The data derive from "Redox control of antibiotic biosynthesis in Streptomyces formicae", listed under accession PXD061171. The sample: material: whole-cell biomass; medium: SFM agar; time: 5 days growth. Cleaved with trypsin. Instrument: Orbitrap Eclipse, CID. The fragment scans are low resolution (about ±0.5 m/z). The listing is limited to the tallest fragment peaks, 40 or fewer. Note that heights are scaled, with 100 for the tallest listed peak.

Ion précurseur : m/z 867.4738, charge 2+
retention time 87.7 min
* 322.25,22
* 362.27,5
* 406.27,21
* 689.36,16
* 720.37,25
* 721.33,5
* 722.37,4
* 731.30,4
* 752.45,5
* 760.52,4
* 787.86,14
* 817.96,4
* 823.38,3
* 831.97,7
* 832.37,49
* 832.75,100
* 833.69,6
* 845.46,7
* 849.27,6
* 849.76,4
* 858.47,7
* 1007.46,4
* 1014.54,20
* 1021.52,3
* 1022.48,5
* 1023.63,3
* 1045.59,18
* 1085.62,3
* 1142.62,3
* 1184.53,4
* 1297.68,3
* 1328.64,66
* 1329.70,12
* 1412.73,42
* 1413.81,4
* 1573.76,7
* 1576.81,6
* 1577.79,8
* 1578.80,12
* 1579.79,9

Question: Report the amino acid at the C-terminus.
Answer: Arginine, written R.

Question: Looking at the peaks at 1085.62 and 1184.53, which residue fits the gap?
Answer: The gap comes to 98.91. The residue that fits is valine (V), residue mass 99.07.

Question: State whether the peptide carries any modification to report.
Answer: Yes (a TMTpro tag on the N-terminus).

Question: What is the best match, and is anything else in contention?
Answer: [TMTpro]-TPGEPLDAVIDFR
Estimated confidence: 0.99

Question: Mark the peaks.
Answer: 322.25 -> y2, 406.27 -> b1, 689.36 -> b4, 720.37 -> y6, 721.33 -> y6 13C, 858.47 -> parent-H2O^2, 1014.54 -> b7, 1045.59 -> y9, 1085.62 -> b8, 1184.53 -> b9, 1297.68 -> b10, 1328.64 -> y12, 1329.70 -> y12 13C, 1412.73 -> b11, 1413.81 -> b11 13C

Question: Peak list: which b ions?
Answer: b1, b4, b7, b8, b9, b10 and b11.